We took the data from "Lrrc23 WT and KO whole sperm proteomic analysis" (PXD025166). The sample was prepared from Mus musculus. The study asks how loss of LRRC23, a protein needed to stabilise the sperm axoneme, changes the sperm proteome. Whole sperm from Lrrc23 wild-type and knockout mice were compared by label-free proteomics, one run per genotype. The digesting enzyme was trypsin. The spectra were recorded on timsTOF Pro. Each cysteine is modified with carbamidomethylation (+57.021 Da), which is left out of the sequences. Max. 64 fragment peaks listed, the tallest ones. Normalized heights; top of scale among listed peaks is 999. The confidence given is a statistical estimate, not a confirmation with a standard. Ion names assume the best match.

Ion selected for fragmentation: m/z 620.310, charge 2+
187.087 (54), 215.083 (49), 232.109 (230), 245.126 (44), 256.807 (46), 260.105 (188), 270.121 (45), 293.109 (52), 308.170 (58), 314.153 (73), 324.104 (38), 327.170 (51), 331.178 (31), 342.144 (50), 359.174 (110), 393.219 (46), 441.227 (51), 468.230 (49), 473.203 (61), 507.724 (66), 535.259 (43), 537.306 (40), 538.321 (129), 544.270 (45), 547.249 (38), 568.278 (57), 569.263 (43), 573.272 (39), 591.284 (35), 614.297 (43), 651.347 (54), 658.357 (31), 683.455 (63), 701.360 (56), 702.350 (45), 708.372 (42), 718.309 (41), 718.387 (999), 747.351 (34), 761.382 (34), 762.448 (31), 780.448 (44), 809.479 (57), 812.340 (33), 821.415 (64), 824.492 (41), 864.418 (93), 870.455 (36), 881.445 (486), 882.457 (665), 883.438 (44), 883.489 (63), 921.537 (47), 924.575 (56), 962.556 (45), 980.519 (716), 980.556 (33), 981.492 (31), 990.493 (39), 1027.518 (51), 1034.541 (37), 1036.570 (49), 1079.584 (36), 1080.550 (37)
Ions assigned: y3 +FAR = 393.219, y6 +PLD = 718.387, y7 +Y = 881.445, y7^2 = 441.227, y8 +V = 980.519, y9 +V = 1079.584, b2 +CV = 260.105, b3 +V = 359.174, y6-NH3 = 701.360, y7-NH3 = 864.418, a2 = 232.109, a3 = 331.178, internal-PLDFA = 544.270
Candidates:
- CVVYPLDFAR (confidence 99%)
Formula: C57H86N14O15S
Calculated mass: 1238.6118 Da
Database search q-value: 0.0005
From protein: ADP/ATP translocase 4 (Slc25a31, Q3V132)
Residues: 142-151
Species: Mus musculus
Measured neutral mass: 1238.605 Da
Order taken from the database: P5-D7, F8-R10